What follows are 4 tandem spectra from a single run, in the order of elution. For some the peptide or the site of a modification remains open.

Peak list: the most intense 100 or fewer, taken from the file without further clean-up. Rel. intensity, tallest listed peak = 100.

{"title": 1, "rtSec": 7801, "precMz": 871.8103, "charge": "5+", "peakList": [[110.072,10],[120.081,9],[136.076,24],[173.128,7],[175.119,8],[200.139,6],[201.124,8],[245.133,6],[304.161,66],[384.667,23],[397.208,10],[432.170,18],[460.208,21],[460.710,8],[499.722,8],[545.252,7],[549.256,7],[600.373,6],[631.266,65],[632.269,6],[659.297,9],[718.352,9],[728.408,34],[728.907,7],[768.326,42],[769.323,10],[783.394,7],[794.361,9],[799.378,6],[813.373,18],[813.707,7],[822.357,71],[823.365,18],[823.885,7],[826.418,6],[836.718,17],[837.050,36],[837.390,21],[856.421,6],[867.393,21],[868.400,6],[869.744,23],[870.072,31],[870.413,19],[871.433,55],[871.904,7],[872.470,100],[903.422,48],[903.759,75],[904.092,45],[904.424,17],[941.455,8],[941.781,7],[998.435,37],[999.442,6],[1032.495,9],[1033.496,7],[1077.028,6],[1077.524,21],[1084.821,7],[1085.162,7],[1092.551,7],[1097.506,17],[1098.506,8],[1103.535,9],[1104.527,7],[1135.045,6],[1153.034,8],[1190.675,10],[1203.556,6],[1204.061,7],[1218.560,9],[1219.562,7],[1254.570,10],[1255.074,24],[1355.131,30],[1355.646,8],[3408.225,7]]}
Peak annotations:
903.759  y(24)+++ iso1
822.357  b(6)
304.161  y(2)
631.266  y(5)
903.422  y(24)+++
904.092  y(24)+++ iso2
768.326  y(6)
998.435  y(8)
837.050  y(22)+++ iso1
870.072  y(23)+++ iso1
136.076  Imm-Y
1255.074  y(22)++ iso1
869.744  y(23)+++
384.667  y(6)++
867.393  y(7)
837.390  y(22)+++ iso2
460.208  b(7)++
870.413  y(23)+++ iso2
432.170  b(3)
823.365  b(6) iso1
1097.506  y(9)
836.718  y(22)+++
904.424  y(24)+++ iso3
769.323  y(6) iso1
397.208  int PLAD
1254.570  y(22)++
110.072  Imm-H
1032.495  b(8)
659.297  b(5)
1218.560  b(10)
794.361  a(6)
1103.535  b(9)
120.081  Imm-F
499.722  y(8)++
460.710  b(7)++ iso1
201.124  int TV
1098.506  y(9) iso1
175.119  y(1)
1033.496  b(8) iso1
823.885  b(15)++
545.252  b(4)
1219.562  b(10) iso1
173.128  int TV-CO
549.256  y(9)++
632.269  y(5) iso1
999.442  y(8) iso1
868.400  y(7) iso1
Assignment: MYHINYPLADGSGNITVATTRPETYFGDTAVMVHPDDER isolated at M+1
Reliability: 90%
Mods: none
Matched intensity: 69%
Stretches of unproven order: M1-H3, G11-I15, A18-A30, P35-D37

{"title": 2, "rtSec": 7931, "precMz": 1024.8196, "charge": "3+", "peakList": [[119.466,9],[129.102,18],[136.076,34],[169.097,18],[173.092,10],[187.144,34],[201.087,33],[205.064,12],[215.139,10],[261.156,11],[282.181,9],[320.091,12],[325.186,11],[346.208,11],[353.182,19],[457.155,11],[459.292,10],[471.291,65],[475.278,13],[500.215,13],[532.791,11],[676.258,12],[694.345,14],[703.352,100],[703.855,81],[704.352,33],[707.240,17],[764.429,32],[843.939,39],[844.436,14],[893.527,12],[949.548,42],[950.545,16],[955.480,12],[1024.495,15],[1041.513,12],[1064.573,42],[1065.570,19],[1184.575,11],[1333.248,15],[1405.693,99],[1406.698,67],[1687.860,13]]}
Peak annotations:
703.352  y(13)++
1405.693  y(13)
703.855  y(13)++ iso1
1406.698  y(13) iso1
1064.573  y(10)
949.548  y(9)
843.939  y(16)++
187.144  int TL-CO
201.087  b(2)
704.352  y(13)++ iso2
764.429  y(7)
1065.570  y(10) iso1
169.097  int PA
129.102  y(1)-H2O
950.545  y(9) iso1
694.345  y(13)-H2O++
844.436  y(16)++ iso1
475.278  y(9)++
205.064  int M[Oxidation]G
346.208  y(3)
457.155  int PEDN[Deamidated]
532.791  y(10)++
173.092  a(2)
215.139  int TL
459.292  y(4)
282.181  int PAL
Assignment: EAM[Oxidation]GMDAGDIFMTPALPEDN[Deamidated]GKGFTLAQK
Reliability: 80%
Not ruled out: something else - 20%

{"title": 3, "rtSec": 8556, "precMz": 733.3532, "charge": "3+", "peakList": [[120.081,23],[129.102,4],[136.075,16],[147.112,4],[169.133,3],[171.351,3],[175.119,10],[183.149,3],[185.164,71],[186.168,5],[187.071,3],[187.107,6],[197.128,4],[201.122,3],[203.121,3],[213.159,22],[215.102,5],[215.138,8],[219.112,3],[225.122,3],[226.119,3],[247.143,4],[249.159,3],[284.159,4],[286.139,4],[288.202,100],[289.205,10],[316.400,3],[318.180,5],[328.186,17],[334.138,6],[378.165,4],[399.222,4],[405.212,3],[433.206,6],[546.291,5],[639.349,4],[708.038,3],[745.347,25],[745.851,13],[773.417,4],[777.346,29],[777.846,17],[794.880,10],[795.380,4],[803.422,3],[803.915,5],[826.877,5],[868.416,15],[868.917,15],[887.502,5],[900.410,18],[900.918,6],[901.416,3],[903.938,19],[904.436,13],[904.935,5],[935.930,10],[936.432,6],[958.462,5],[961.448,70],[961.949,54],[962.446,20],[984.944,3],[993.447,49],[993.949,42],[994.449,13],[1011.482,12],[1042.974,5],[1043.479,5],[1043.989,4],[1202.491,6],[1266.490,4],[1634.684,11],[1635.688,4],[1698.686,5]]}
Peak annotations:
288.202  y(2)
185.164  a(2)
961.448  y(17)-CH4SO++
961.949  y(17)-CH4SO++ iso1
993.447  y(17)++
993.949  y(17)++ iso1
777.346  y(13)++
745.347  y(13)-CH4SO++
120.081  Imm-F
213.159  b(2)
962.446  y(17)-CH4SO++ iso2
903.938  y(16)-CH4SO++
900.410  y(15)++
777.846  y(13)++ iso1
328.186  b(3)
136.075  Imm-Y
868.416  y(15)-CH4SO++
868.917  y(15)-CH4SO++ iso1
994.449  y(17)++ iso2
745.851  y(13)-CH4SO++ iso1
904.436  y(16)-CH4SO++ iso1
175.119  y(1)
289.205  y(2) iso1
935.930  y(16)++
794.880  y(14)-CH4SO++
334.138  int DAF
936.432  y(16)++ iso1
433.206  int VDAF
187.107  int VD-CO
900.918  y(15)++ iso1
215.102  int VD
826.877  y(14)++
1043.479  y(18)++ iso1
1042.974  y(18)++
958.462  y(8)
546.291  b(5)
904.935  y(16)-CH4SO++ iso2
318.180  int AFV
186.168  a(2) iso1
399.222  b(4)
795.380  y(14)-CH4SO++ iso1
247.143  int FV
286.139  int VDA
1043.989  y(18)++ iso2
197.128  int VP
984.944  y(17)-NH3++
219.112  int AF
901.416  y(15)++ iso2
169.133  int VP-CO
201.122  int LS
187.071  int DA
Assignment: IVDAFVPLSEM[Oxidation]FGYSTDLR plus a sodium ion in place of a proton (+21.982 Da), site not determined
Reliability: 90%

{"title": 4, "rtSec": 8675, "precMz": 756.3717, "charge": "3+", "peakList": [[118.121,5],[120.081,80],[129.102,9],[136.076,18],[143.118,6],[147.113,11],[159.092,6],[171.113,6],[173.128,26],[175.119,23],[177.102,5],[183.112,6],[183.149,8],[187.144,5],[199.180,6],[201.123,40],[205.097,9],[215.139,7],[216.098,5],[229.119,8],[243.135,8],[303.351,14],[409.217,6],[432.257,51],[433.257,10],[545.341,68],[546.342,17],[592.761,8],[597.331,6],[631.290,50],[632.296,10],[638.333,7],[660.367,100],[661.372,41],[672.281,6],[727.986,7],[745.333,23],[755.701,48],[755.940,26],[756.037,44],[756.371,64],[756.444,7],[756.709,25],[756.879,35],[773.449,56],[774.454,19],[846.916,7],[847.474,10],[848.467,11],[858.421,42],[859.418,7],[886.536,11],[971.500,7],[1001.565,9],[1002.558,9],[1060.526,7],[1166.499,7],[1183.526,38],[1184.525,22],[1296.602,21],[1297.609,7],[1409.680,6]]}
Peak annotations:
120.081  Imm-F
756.371  p+++
631.290  y(5)
858.421  y(7)
1183.526  b(11)
756.709  p+++ iso1
745.333  y(6)
1184.525  b(11) iso1
1296.602  b(12)
147.113  y(1)
632.296  y(5) iso1
129.102  y(1)-H2O
205.097  b(2)
1166.499  b(11)-NH3
1060.526  y(19)++
971.500  y(8)
859.418  y(7) iso1
1297.609  b(12) iso1
1409.680  b(13)
177.102  a(2)
Assignment: FGGSNIIEIDDLIINPEEEK, carrying a sodium ion in place of a proton (+21.982 Da) at an undetermined site
Reliability: 40%
Not ruled out: something else - 60%

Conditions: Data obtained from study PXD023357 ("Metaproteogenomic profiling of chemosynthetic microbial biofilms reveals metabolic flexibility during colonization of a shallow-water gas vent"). Conditions of this sample: organism: microbial mat metagenome (Epsilon- and Gammaproteobacteria); material: filamentous microbial biofilm; setting: shallow-water marine gas vent, about 3 m depth; extract: total protein, Laemmli buffer and urea, in-gel trypsin digest; method: label-free nanoLC-MS/MS, C18, Q Exactive HF, data-dependent acquisition. Proteins were proteolysed with trypsin.